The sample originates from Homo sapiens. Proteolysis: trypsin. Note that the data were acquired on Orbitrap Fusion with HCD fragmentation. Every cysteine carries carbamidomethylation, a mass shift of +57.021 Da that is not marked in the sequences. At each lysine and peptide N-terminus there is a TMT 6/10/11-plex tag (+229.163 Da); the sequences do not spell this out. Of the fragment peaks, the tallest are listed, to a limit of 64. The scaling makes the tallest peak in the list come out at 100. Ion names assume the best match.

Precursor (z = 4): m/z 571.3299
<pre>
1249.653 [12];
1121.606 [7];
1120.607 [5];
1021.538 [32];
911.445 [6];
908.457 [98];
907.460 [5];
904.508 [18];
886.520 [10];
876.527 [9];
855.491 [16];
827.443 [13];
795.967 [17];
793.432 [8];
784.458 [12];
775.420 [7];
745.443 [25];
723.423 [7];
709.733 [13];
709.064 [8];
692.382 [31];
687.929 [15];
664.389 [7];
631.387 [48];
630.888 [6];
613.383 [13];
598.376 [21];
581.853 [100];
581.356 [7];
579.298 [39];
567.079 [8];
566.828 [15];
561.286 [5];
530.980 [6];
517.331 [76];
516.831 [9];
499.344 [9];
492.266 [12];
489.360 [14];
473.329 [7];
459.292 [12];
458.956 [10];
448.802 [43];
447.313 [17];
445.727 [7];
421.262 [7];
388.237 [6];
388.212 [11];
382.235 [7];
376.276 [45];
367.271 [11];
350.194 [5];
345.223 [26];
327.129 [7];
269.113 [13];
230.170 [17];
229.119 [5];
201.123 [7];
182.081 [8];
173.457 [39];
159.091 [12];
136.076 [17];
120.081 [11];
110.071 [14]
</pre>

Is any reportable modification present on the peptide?
No.

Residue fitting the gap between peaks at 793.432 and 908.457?
Delta = 115.025; match: aspartate (D) (residue mass 115.027).

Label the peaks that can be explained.
376.276 → y1
367.271 → y2^2
448.802 → y3^2
517.331 → y4^2
345.223 → y4^3
581.853 → y5^2
388.237 → y5^3
631.387 → y6^2
421.262 → y6^3
687.929 → y7^2
458.956 → y7^3
745.443 → y8^2
795.967 → y9^2
530.980 → y9^3
492.266 → b2
579.298 → b3
692.382 → b4
793.432 → b5
908.457 → b6
1021.538 → b7
1120.607 → b8
1249.653 → b9
561.286 → b3-H2O
775.420 → b5-H2O
664.389 → a4
566.828 → precursor-H2O^4
567.079 → precursor-NH3^4
201.123 → internal SL
229.119 → internal DL
110.071 → H immonium
120.081 → F immonium
136.076 → Y immonium
230.170 → cleaved tag
459.292 → y7^3 M+1
1121.606 → b8 M+1

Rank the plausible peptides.
FDSLTDLVEHYKK
Match probability: 0.99
Could also be: -

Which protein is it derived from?
Tyrosine-protein phosphatase non-receptor type 11 (PTPN11, Q06124), residues 187 to 199.